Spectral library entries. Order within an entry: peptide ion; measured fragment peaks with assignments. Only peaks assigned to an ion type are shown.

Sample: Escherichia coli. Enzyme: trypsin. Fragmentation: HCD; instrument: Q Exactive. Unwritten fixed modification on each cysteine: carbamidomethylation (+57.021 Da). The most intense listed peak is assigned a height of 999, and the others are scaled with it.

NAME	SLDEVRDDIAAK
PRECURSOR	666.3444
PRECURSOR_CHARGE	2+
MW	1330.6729
peak_mz   Int.      Annotation
101.107   48        imm(K)
115.087   32        AA-CO internal
129.102   927       y1-H2O
130.086   687       y1-NH3
143.081   32        AA internal
147.113   933       y1
157.134   30        IA-CO internal
173.128   907       a2
183.112   31        b2-H2O
185.129   37        IA internal
200.139   145       y2-H2O
201.123   306       b2
218.149   634       y2
229.119   46        LD internal
245.075   75        DE internal
289.186   262       y3
316.150   117       b3
402.271   205       y4
444.251   43        y8++
445.193   52        b4
465.711   86        b8++
486.231   60        VRDD internal
499.763   28        y9-H2O++
500.248   25        DEVR internal
508.766   124       y9++
517.296   45        y5
566.286   56        y10++
622.826   27        y11++
632.324   24        y6
657.341   33        precursor-H2O++
700.359   65        b6
771.396   48        y7-NH3
788.421   29        y7
815.389   101       b7
912.402   35        b8-H2O
913.389   32        b8-NH3
930.414   999       b8
1015.498  28        a9
1043.499  336       b9
1086.540  206       a10
1114.537  479       b10
1131.565  148       y10
1157.577  241       a11
1185.570  256       b11
Confidence: secure, 99%

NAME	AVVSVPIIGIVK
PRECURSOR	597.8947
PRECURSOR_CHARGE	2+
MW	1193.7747
peak_mz   Int.      Annotation
84.081    129       imm(K-NH3)
86.097    999       imm(L/I)
129.102   164       y1-H2O
130.086   108       y1-NH3
143.118   800       a2
147.112   172       y1
159.113   43        VS-CO internal
169.097   62        VS-H2O internal
169.134   44        VP-CO internal
171.113   724       b2
183.149   220       PI-CO internal
185.165   35        IV-CO internal
187.107   142       VS internal
197.129   26        VP internal
199.180   30        II-CO internal
211.144   226       PI internal
213.160   25        IV internal
227.176   28        II internal
228.171   27        y2-H2O
246.181   92        y2
270.180   136       b3
284.197   63        IIG internal
324.228   118       PII internal
339.202   372       b4-H2O
357.213   95        b4
359.265   30        y3
370.257   96        y7++
381.249   267       PIIG internal
383.265   38        IGIV internal
416.287   168       y4
494.334   201       PIIGI internal
529.369   158       y5
593.400   98        PIIGIV internal
739.506   535       y7
838.570   37        y8
925.606   115       y9
Confidence: secure, 99%